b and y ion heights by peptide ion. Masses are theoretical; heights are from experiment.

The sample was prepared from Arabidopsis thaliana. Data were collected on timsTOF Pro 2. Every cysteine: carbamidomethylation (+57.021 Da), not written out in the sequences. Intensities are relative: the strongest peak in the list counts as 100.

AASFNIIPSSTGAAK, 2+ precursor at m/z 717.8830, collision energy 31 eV
377.182 44 b4
491.225 54 b5
534.288 37 y6
604.309 76 b6
717.393 33 b7
718.373 100 y8
831.457 97 y9
944.541 74 y10
1058.584 22 y11
1205.652 40 y12

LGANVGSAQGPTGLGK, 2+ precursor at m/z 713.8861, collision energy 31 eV
356.193 54 b4
374.240 34 y4
455.261 49 b5
512.283 27 b6
572.340 19 y6
599.315 39 b7
629.362 54 y7
670.352 100 b8
757.420 25 y8
798.410 27 b9
828.457 66 y9
855.432 28 b10
915.489 24 y10
972.511 92 y11
1053.532 37 b12
1071.579 18 y12
1185.622 5 y13

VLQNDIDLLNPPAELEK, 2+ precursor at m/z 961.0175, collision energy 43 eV
570.288 84 b5
589.319 47 y5
683.372 72 b6
686.372 51 y6
783.425 100 y7
798.399 65 b7
897.468 70 y8
911.483 44 b8
1010.552 25 y9
1024.567 53 b9
1123.636 27 y10
1138.610 32 b10
1238.663 38 y11
1351.747 14 y12
1466.774 22 y13

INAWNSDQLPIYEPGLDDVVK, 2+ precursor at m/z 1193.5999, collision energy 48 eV
599.294 60 b5
801.353 61 b7
842.462 68 y8
929.411 39 b8
971.504 34 y9
1042.495 98 b9
1139.548 22 b10
1252.632 45 b11
1344.705 100 y12
1457.789 22 y13
1544.738 32 b13

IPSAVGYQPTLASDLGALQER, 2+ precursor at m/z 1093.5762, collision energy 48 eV
369.213 89 b4
468.282 90 b5
688.366 90 b7
786.447 95 y7
816.425 100 b8
1059.543 70 y10
1127.609 42 b11
1370.727 11 y13

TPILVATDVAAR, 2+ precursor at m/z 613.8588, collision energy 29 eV
312.192 86 b3
416.262 77 y4
425.276 53 b4
524.344 54 b5
531.289 59 y5
595.381 63 b6
632.336 85 y6
703.373 66 y7
802.442 100 y8
915.526 60 y9
1028.610 63 y10